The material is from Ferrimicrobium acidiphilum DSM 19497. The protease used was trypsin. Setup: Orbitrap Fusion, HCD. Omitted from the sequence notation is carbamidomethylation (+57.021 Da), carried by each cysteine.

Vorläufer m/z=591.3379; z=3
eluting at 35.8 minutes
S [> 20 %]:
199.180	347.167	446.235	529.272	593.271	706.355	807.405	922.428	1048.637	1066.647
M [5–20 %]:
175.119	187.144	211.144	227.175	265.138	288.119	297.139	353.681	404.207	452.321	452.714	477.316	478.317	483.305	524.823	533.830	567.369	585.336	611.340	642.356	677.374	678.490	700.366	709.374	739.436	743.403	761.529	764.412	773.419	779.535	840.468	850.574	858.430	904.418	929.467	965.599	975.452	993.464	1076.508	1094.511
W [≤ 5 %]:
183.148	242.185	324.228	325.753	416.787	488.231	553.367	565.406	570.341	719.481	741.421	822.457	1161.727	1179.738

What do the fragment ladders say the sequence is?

The precursor, m/z 591.3379 with charge state 3+, has neutral mass 1770.992 Da.

y-ion ladder, read starting at the C-terminus, from H2O plus a proton (19.018):
y1 175.119: +156.101 = R
y3 347.167: +172.048 = possibly D + G
y4 446.235: +99.068 = V
y5 593.271: +147.036 = M(+15.99)
y6 706.355: +113.084 = L/I
y7 807.405: +101.050 = T
y8 922.428: +115.023 = D
y9 993.464: +71.036 = A
y10 1094.511: +101.047 = T
Intact peptide (MH+) less the final y ion: 677.49 = a gap of unknown composition

Reading from the N-terminal end, the b series starts at a proton (1.007):
b2 227.175: +226.168 = possibly L/I + L/I
b4 452.321: +225.146 = possibly K + P
b5 565.406: +113.085 = L/I
b6 678.490: +113.084 = L/I
b7 779.535: +101.045 = T
b8 850.574: +71.039 = A
b9 965.599: +115.025 = D
b10 1066.647: +101.048 = T
b11 1179.738: +113.091 = L/I

What the steps support is (226.168 Da)(225.146 Da)LLTADTLM[+15.9949]V(172.048 Da)R; they leave the rest open. Any L could be I.

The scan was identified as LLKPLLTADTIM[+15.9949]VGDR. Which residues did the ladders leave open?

The gap of 226.168 is LL, calculated 226.168.
The gap of 225.146 is KP, calculated 225.148.
The gap of 172.048 is GD, calculated 172.048.
Its calculated mass is 1770.991 Da, and the precursor gives 1770.992.

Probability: 99%
Peak annotations: 593.271 = y5 | 446.235 = y4 | 922.428 = y8 | 529.272 = y5-64 | 347.167 = y3 | 706.355 = y6 | 807.405 = y7 | 1066.647 = b10 | 1048.637 = b10-18 | 199.180 = a2 | 678.490 = b6 | 993.464 = y9 | 965.599 = b9 | 353.681 = y6^2 | 533.830 = b10^2 | 779.535 = b7 | 642.356 = y6-64 | 858.430 = y8-64 | 773.419 = y14^2 | 700.366 = y13-18^2 | 211.144 = PL internal | 850.574 = b8 | 175.119 = y1 | 585.336 = precursor-18^3 | 764.412 = y14-18^2 | 1076.508 = y10-18 | 524.823 = b10-18^2 | 709.374 = y13^2 | 1094.511 = y10 | 904.418 = y8-18 | 288.119 = TAD internal | 761.529 = b7-18 | 452.321 = b4 | 227.175 = b2 | 611.340 = PLLTAD internal | 297.139 = y5^2 | 404.207 = y7^2 | 483.305 = b9^2 | 929.467 = y9-64 | 452.714 = y8-18^2 | 677.374 = y13-64^2 | 743.403 = y7-64 | 975.452 = y9-18 | 265.138 = y5-64^2 | 565.406 = b5 | 741.421 = y14-64^2 | 488.231 = y9-18^2 | 324.228 = PLL internal | 183.148 = PL-28 internal | 416.787 = b8-18^2 | 1179.738 = b11 | 1161.727 = b11-18 | 242.185 = LK internal